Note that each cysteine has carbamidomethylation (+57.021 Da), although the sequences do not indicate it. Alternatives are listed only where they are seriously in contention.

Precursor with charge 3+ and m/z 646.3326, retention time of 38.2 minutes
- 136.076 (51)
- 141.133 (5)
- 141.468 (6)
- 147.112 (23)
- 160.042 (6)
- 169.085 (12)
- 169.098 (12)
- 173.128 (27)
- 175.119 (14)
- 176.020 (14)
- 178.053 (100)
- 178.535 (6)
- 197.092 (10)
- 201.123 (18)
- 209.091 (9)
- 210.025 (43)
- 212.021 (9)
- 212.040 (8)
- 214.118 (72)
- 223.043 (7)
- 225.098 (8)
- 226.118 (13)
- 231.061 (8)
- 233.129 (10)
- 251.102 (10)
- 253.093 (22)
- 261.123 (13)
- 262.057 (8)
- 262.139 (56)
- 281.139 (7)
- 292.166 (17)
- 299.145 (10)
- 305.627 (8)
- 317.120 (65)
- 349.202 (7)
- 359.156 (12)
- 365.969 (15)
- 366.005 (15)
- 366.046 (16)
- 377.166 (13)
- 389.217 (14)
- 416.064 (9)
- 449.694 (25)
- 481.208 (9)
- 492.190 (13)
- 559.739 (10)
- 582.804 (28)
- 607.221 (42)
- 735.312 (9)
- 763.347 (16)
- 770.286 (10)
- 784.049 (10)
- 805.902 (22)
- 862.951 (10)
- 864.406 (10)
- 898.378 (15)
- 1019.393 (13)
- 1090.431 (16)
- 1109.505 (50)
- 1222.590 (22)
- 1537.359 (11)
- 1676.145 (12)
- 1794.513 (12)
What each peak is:
175.119 → y(1) +R
763.347 → y(6)
864.406 → y(7) +T
1109.505 → y(10) +SAS
1222.590 → y(11) +I
805.902 → y(14)^2+ +PYK
214.118 → b(2) +VN
197.092 → b(2)-NH3
349.202 → b(6)-H2O^2+
389.217 → int(PYK)
136.076 → Imm-Y
Proposed peptide: VNIPYKISASTNCNTVR
ID confidence: 90%
Other contenders: nothing close
Formula: C82H137N25O27S
Theoretical neutral mass: 1935.9836 Da
Mass error: -4.0 ppm
Explained intensity: 25%
Protein's organism: Arabidopsis thaliana
Precursor neutral mass: 1935.976 Da
Order not fixed by the main ion series: V1-N2, P4-K6, S8-S10, N12-V16

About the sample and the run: The origin of the sample is Arabidopsis thaliana. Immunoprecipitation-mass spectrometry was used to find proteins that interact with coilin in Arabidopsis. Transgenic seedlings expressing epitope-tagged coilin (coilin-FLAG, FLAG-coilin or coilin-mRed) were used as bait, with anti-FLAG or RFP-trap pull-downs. Experimental condition: strain: Col-0; material: seedlings; time: 2 weeks old. Protein digestion was performed with trypsin. Tandem mass spectra were obtained on Q Exactive by means of HCD fragmentation.